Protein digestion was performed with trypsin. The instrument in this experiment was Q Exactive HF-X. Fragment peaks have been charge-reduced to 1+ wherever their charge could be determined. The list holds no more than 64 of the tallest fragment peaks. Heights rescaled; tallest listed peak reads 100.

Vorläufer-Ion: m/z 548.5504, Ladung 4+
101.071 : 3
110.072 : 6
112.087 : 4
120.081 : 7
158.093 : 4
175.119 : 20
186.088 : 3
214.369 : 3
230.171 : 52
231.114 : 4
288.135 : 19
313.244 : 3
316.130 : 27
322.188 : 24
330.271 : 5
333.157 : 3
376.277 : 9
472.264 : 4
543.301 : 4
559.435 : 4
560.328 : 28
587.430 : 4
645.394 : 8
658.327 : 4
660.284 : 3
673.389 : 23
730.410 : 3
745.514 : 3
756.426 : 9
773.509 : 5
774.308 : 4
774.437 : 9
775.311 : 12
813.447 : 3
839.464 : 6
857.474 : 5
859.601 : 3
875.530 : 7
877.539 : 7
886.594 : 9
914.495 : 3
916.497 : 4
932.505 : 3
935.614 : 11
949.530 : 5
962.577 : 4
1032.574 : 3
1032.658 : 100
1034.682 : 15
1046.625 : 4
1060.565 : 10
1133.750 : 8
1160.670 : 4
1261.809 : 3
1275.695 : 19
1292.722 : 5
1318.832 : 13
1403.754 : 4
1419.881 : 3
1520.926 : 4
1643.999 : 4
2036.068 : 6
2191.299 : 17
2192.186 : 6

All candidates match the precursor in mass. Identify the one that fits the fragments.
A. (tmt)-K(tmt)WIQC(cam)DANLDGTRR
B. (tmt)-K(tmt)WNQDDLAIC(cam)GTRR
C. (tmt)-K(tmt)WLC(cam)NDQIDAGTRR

It's C: (tmt)-K(tmt)WLC(cam)NDQIDAGTRR.

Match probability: 99%
Marked peaks:
* 175.119 = y1+
* 560.328 = y5+
* 916.497 = y8+
* 587.430 = b1+
* 773.509 = b2+
* 886.594 = b3+
* 1046.625 = b4+
* 1160.670 = b5+
* 1275.695 = b6+
* 1403.754 = b7+
* 158.093 = y1-NH3+
* 472.264 = y4-NH3+
* 543.301 = y5-NH3+
* 658.327 = y6-NH3+
* 559.435 = a1+
* 745.514 = a2+
* 101.071 = imm. Q
* 112.087 = imm. R-NH3
* 230.171 = intact tag